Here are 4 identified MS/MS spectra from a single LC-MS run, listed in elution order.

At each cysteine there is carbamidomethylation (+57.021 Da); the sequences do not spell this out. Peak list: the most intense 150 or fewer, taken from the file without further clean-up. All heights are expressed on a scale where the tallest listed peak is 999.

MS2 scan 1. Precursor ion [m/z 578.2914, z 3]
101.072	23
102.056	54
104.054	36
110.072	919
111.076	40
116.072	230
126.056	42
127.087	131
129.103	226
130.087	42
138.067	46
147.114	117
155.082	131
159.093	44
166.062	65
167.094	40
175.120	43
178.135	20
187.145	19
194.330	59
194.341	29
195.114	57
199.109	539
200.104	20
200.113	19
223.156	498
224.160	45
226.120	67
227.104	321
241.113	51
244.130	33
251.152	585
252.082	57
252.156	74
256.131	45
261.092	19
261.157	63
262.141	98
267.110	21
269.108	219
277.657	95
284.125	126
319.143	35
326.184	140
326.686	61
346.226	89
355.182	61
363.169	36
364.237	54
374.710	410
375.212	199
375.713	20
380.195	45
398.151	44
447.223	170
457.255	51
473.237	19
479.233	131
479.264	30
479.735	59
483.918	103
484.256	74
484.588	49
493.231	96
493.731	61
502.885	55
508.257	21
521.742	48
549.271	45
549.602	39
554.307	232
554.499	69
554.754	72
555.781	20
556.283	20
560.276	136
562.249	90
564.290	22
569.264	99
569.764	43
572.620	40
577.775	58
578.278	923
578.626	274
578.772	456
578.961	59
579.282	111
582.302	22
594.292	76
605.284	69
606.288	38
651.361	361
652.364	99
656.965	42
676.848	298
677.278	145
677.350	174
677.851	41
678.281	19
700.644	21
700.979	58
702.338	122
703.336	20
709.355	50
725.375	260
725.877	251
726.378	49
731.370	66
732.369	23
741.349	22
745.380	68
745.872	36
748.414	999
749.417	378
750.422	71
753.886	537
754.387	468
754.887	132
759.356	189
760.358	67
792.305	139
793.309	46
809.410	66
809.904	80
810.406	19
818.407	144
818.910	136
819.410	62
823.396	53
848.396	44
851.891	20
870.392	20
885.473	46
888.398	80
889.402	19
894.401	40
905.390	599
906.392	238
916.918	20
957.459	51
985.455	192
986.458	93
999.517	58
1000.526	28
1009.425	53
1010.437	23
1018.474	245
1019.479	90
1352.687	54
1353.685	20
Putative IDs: {"PQ[Deamidated]GPPQQGGHPPPPQGR": "99%"}
Mass error: +4.8 ppm | Explained intensity: 51% | Bond coverage: 12 of 16 | Order not shown by the fragments: P5-Q6, P14-G16
Annotation: 748.414 = y7+; 110.072 = immonium H; 199.109 = a2+; 753.886 = y15++; 754.387 = y15++ 13C; 374.710 = y7++; 749.417 = y7+ 13C; 651.361 = y6+; 227.104 = b2+; 676.848 = y13++; 725.375 = y14++; 725.877 = y14++ 13C; 554.307 = y5+; 375.212 = y7++ 13C; 985.455 = b10+; 677.350 = y13++ 13C; 818.407 = y16++; 326.184 = y6++; 818.910 = y16++ 13C; 754.887 = y15++ 13C2; 155.082 = internal GP; 127.087 = internal GP-CO; 284.125 = b3+; 483.918 = y14+++; 652.364 = y6+ 13C; 493.231 = b10++; 277.657 = y5++; 986.458 = b10+ 13C; 484.256 = y14+++ 13C; 750.422 = y7+ 13C2; 605.284 = internal PQQGGH; 745.380 = y15-NH3++; 226.120 = internal PQ; 819.410 = y16++ 13C2; 493.731 = b10++ 13C; 326.686 = y6++ 13C; 999.517 = y10+; 195.114 = internal PP; 1352.687 = y13+; 957.459 = a10+; 457.255 = y4+; 484.588 = y14+++ 13C2; 726.378 = y14++ 13C2; 885.473 = y8+; 380.195 = internal GPPQ; 256.131 = a3+; 848.396 = b9+; 175.120 = y1+; 677.851 = y13++ 13C2; 111.076 = immonium H 13C; 572.620 = p-NH3+++; 606.288 = internal PQQGGH 13C; 363.169 = b4-H2O+; 1000.526 = y10+ 13C; 101.072 = immonium Q; 564.290 = y11++; 508.257 = internal PPQQG; 1353.685 = y13+ 13C; 555.781 = y11-NH3++; 375.713 = y7++ 13C2; 556.283 = y11-NH3++ 13C; 200.113 = a2+ 13C

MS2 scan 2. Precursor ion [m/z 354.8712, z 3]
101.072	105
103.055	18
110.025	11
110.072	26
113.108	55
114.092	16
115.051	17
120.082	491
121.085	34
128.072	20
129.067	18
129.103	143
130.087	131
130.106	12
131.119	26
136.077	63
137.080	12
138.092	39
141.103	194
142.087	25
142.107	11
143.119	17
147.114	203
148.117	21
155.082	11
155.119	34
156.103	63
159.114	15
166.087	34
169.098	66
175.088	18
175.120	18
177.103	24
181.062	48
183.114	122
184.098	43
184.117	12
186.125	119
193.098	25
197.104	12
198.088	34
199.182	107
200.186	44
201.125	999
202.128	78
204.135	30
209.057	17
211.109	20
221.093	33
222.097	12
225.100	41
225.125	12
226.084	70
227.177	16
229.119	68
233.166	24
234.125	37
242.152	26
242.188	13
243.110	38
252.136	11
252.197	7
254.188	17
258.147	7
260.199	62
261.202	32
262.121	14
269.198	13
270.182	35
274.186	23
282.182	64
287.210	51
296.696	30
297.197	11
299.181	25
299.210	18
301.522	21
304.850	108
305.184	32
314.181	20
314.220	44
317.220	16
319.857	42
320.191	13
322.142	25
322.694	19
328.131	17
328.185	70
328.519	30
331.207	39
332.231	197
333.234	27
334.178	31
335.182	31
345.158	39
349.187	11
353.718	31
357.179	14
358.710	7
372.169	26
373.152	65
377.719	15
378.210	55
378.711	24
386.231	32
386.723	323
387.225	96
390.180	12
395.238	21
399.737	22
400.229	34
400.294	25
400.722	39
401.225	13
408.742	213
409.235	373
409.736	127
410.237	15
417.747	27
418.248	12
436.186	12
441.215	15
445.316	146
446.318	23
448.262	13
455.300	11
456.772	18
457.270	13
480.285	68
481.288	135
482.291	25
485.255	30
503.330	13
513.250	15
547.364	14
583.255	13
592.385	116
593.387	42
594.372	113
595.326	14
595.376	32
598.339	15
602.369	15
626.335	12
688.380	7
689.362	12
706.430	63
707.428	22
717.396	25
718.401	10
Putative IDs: {"[Acetyl]-WKNFKGLK": "90%"}
Mass error: -9.8 ppm | Explained intensity: 20% | Bond coverage: 6 of 7 | Order not shown by the fragments: W1-K2
Annotation: 120.082 = immonium F; 147.114 = y1+; 445.316 = y4+; 129.103 = y1-H2O+; 130.087 = y1-NH3+; 592.385 = y5+; 706.430 = y6+; 260.199 = y2+; 593.387 = y5+ 13C; 121.085 = immonium F 13C; 296.696 = y5++; 446.318 = y4+ 13C; 707.428 = y6+ 13C; 148.117 = y1+ 13C; 299.210 = y3-H2O+; 317.220 = y3+; 159.114 = y3++; 242.188 = y2-H2O+; 130.106 = y1-H2O+ 13C; 297.197 = y5++ 13C

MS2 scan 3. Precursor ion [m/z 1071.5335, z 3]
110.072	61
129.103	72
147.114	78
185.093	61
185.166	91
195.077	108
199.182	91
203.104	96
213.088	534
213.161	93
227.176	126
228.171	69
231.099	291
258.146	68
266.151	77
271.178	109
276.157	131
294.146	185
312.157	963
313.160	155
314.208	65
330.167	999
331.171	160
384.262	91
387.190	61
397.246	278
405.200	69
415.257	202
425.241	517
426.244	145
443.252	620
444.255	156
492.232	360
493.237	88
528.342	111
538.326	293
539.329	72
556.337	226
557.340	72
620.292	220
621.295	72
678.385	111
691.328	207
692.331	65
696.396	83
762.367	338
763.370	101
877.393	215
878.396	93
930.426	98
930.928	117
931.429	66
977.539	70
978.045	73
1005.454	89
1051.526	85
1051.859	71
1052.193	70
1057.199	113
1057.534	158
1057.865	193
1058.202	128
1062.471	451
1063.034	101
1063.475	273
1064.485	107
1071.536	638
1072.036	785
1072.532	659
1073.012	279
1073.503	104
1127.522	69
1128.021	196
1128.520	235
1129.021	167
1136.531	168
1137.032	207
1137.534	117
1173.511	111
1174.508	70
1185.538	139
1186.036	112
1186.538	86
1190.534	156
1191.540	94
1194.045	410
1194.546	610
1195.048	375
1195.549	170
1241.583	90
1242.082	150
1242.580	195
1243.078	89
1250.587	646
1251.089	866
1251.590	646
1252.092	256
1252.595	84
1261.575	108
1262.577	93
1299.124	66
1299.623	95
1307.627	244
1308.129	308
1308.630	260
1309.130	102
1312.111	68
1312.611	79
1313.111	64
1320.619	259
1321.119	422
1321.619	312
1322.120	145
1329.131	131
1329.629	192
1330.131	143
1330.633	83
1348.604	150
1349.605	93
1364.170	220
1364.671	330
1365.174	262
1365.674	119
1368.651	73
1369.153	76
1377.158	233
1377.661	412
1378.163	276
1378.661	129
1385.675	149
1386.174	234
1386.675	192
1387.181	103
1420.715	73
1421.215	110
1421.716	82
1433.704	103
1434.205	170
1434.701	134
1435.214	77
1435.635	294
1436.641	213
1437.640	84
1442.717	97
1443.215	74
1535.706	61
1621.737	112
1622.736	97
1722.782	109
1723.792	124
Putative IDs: {"ETVILR[Deamidated]LDQGNLHTSVSSAQGQDAAQSEEK": "99%"}
Mass error: +6.0 ppm | Explained intensity: 77% | Bond coverage: 24 of 29 | Order not shown by the fragments: E1-T2, Q9-L12, S15-V16
Annotation: 330.167 = b3+; 312.157 = b3-H2O+; 1251.089 = y24++ 13C; 1251.590 = y24++ 13C2; 1250.587 = y24++; 1071.536 = p+++; 443.252 = b4+; 1194.546 = y23++ 13C; 213.088 = b2-H2O+; 425.241 = b4-H2O+; 1062.471 = y10+; 1321.119 = y25-NH3++ 13C; 1377.661 = y26-NH3++ 13C; 1194.045 = y23++; 1195.048 = y23++ 13C2; 492.232 = y4+; 762.367 = y7+; 1321.619 = y25-NH3++ 13C2; 1435.635 = y14+; 538.326 = b5-H2O+; 231.099 = b2+; 1378.163 = y26-NH3++ 13C2; 1063.475 = y10+ 13C; 1320.619 = y25-NH3++; 1252.092 = y24++ 13C3; 1128.520 = y22-NH3++ 13C; 1386.174 = y26++ 13C; 1377.158 = y26-NH3++; 556.337 = b5+; 620.292 = y5+; 877.393 = y8+; 1436.641 = y14+ 13C; 1137.032 = y22++ 13C; 691.328 = y6+; 415.257 = a4+; 1128.021 = y22-NH3++; 1242.580 = y24-NH3++ 13C; 1329.629 = y25++ 13C; 1386.675 = y26++ 13C2; 1434.205 = y27-NH3++ 13C; 1195.549 = y23++ 13C3; 1136.531 = y22++; 1129.021 = y22-NH3++ 13C2; 331.171 = b3+ 13C; 444.255 = b4+ 13C; 1190.534 = y11+; 313.160 = b3-H2O+ 13C; 1242.082 = y24-NH3++; 1348.604 = y13+; 1385.675 = y26++; 1322.120 = y25-NH3++ 13C3; 426.244 = b4-H2O+ 13C; 1330.131 = y25++ 13C2; 1185.538 = y23-NH3++; 1434.701 = y27-NH3++ 13C2; 276.157 = y2+; 1329.131 = y25++; 1378.661 = y26-NH3++ 13C3; 227.176 = internal IL; 1723.792 = y17+ 13C; 1137.534 = y22++ 13C2; 930.928 = y18++ 13C; 1621.737 = y16+; 1186.036 = y23-NH3++ 13C; 528.342 = a5+; 1173.511 = y11-NH3+; 271.178 = internal LR[Deamidated]; 1722.782 = y17+; 1261.575 = y12+; 1064.485 = y10+ 13C2; 1387.181 = y26++ 13C3; 1433.704 = y27-NH3++; 763.370 = y7+ 13C; 930.426 = y18++; 1622.736 = y16+ 13C; 203.104 = y3++; 1191.540 = y11+ 13C; 878.396 = y8+ 13C; 1262.577 = y12+ 13C; 213.161 = internal VI; 1349.605 = y13+ 13C; 185.166 = internal VI-CO; 384.262 = internal ILR[Deamidated]; 199.182 = internal IL-CO; 1241.583 = y24-H2O++; 1243.078 = y24-NH3++ 13C2; 1005.454 = y9+; 493.237 = y4+ 13C; 1186.538 = y23-NH3++ 13C2; 1437.640 = y14+ 13C2; 696.396 = b6-NH3+; 1330.633 = y25++ 13C3; 147.114 = y1+; 1435.214 = y27-NH3++ 13C3; 129.103 = y1-H2O+; 557.340 = b5+ 13C; 539.329 = b5-H2O+ 13C; 621.295 = y5+ 13C; 1174.508 = y11-NH3+ 13C; 405.200 = y3+; 1127.522 = y22-H2O++; 258.146 = y2-H2O+; 931.429 = y18++ 13C2; 692.331 = y6+ 13C; 314.208 = internal TVI; 110.072 = immonium H; 387.190 = y3-H2O+

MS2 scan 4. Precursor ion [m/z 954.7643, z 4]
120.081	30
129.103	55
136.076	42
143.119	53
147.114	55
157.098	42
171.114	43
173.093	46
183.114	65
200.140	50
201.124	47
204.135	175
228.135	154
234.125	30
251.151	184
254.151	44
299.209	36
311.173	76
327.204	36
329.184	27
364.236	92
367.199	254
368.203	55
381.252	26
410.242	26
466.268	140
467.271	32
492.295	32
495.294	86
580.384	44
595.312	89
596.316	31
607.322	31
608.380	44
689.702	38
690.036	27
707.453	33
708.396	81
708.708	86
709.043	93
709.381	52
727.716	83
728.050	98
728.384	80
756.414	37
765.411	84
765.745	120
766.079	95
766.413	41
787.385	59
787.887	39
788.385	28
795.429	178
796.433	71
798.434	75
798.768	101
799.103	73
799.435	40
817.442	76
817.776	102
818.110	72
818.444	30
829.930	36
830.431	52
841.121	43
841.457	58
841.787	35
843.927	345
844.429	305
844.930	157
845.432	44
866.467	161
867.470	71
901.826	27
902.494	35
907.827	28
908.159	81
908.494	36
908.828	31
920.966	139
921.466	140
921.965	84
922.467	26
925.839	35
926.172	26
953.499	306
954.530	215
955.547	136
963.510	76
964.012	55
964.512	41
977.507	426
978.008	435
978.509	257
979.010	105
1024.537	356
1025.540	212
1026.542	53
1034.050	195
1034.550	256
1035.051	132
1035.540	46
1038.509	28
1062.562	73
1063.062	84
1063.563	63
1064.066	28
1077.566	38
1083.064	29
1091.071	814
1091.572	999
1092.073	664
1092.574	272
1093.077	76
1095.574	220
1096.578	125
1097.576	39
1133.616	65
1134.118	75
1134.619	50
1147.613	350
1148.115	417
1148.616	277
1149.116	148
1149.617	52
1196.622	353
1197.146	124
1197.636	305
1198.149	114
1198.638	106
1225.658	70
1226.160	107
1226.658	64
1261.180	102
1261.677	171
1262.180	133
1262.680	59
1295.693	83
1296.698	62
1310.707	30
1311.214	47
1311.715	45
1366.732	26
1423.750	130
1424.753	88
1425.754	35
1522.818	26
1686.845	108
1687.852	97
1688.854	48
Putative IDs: {"LHIQDTCGINNLHGIPGIIGGIVGAVTAASASLEVYGK": "99%"}
Mass error: +6.3 ppm | Explained intensity: 89% | Bond coverage: 27 of 37 | Order not shown by the fragments: L1-H2, T6-I9, N10-G14, P16-G17, A29-S30
Annotation: 1091.572 = b21++ 13C; 1091.071 = b21++; 1092.073 = b21++ 13C2; 978.008 = b18++ 13C; 977.507 = b18++; 1148.115 = b22++ 13C; 1024.537 = y10+; 1196.622 = y12+; 1147.613 = b22++; 843.927 = b15++; 1197.636 = y12+ 13C; 844.429 = b15++ 13C; 1148.616 = b22++ 13C2; 1092.574 = b21++ 13C3; 978.509 = b18++ 13C2; 1034.550 = b19++ 13C; 367.199 = y3+; 1095.574 = y11+; 1025.540 = y10+ 13C; 1034.050 = b19++; 251.151 = b2+; 795.429 = y7+; 204.135 = y2+; 1261.677 = b25++ 13C; 866.467 = y8+; 844.930 = b15++ 13C2; 228.135 = internal IN; 1149.116 = b22++ 13C3; 466.268 = y4+; 921.466 = b17++ 13C; 920.966 = b17++; 1262.180 = b25++ 13C2; 1035.051 = b19++ 13C2; 1423.750 = y15+; 1096.578 = y11+ 13C; 1197.146 = b23++; 765.745 = b22+++ 13C; 1686.845 = b15+; 1226.160 = b24++ 13C; 1198.638 = y12+ 13C2; 979.010 = b18++ 13C3; 1261.180 = b25++; 817.776 = b24+++ 13C; 798.768 = b23+++ 13C; 728.050 = b21+++ 13C; 1687.852 = b15+ 13C; 766.079 = b22+++ 13C2; 709.043 = b20+++ 13C; 364.236 = b3+; 595.312 = y5+; 1424.753 = y15+ 13C; 495.294 = internal PGIIGG; 708.708 = b20+++; 765.411 = b22+++; 921.965 = b17++ 13C2; 1063.062 = b20++ 13C; 1295.693 = y13+; 727.716 = b21+++; 708.396 = y6+; 908.159 = b27+++ 13C; 728.384 = b21+++ 13C2; 817.442 = b24+++; 798.434 = b23+++; 1062.562 = b20++; 799.103 = b23+++ 13C2; 818.110 = b24+++ 13C2; 796.433 = y7+ 13C; 867.470 = y8+ 13C; 1225.658 = b24++; 183.114 = internal VT-H2O; 1226.658 = b24++ 13C2; 1063.563 = b20++ 13C2; 1296.698 = y13+ 13C; 1262.680 = b25++ 13C3; 787.385 = b14++; 841.457 = b25+++ 13C; 147.114 = y1+; 129.103 = y1-H2O+; 368.203 = y3+ 13C; 143.119 = internal GI-CO; 1026.542 = y10+ 13C2; 709.381 = b20+++ 13C2; 200.140 = internal IN-CO; 1688.854 = b15+ 13C2; 201.124 = internal VT; 1311.214 = b26++ 13C; 173.093 = internal TA; 1311.715 = b26++ 13C2; 845.432 = b15++ 13C3; 171.114 = internal GI; 841.121 = b25+++; 136.076 = immonium Y; 157.098 = internal VG; 766.413 = b22+++ 13C3; 799.435 = b23+++ 13C3; 787.887 = b14++ 13C; 1097.576 = y11+ 13C2; 689.702 = b19+++; 1077.566 = y11-H2O+; 908.494 = b27+++ 13C2; 327.204 = internal GGIV; 1425.754 = y15+ 13C2; 841.787 = b25+++ 13C2; 492.295 = b4+; 467.271 = y4+ 13C; 596.316 = y5+ 13C; 607.322 = b5+; 908.828 = b27+++ 13C3; 818.444 = b24+++ 13C3; 1310.707 = b26++; 907.827 = b27+++; 1038.509 = b9+; 788.385 = b14++ 13C2; 1064.066 = b20++ 13C3; 329.184 = internal GAVT; 690.036 = b19+++ 13C; 1366.732 = y14+; 922.467 = b17++ 13C3; 381.252 = internal IPGI; 1522.818 = y16+

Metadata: Sample from Homo sapiens. Conditions of this sample: material: saliva; clinical group: healthy. The proteins underwent trypsin digestion. Fragmentation was done with HCD.